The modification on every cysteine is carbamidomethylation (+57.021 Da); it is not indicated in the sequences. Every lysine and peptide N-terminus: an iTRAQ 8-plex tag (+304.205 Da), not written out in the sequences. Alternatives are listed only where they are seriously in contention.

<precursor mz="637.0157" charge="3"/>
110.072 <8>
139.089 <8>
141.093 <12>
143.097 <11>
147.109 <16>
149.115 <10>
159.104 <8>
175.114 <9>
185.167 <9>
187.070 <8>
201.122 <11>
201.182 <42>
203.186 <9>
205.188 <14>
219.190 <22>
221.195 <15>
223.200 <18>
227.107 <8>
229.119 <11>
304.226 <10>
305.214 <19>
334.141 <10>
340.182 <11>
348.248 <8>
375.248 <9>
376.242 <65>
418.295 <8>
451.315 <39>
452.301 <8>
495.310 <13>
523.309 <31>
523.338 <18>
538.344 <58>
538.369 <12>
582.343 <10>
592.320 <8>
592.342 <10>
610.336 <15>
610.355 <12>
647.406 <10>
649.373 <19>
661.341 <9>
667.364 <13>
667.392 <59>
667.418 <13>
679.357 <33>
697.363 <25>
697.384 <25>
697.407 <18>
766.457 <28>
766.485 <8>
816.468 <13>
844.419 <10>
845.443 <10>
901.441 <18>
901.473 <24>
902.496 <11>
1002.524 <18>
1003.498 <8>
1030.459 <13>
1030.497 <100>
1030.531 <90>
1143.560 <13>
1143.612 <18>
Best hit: AFSSFGEIVESK
Match confidence: 90%
PTMs: only the fixed ones
Formula: C73[13C]14H137N19[15N]2O26
Error: -10.5 ppm
Explained intensity: 38%
Observed mass: 1908.025 Da
Order taken from the database: A1-F2, F5-G6
Annotation: {"whole tag": 305.214, "internal-FGE": 334.141, "a1": 348.248, "y1": 451.315, "b2": 523.309, "y2": 538.344, "b3-H2O": 592.342, "b3": 610.355, "y3-H2O": 649.373, "y3": 667.392, "b4": 697.384, "y4": 766.457, "b6": 901.473, "a7": 1002.524, "b7": 1030.531, "b8": 1143.612}

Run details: In terms of species, the sample is from Arachis hypogaea. Sample details: run type: fraction series; material: shell; extract: high-pH reversed-phase peptide fraction; itraq channels: mixed treatment conditions. Digestion protease: trypsin. Instrument of acquisition: TripleTOF 5600.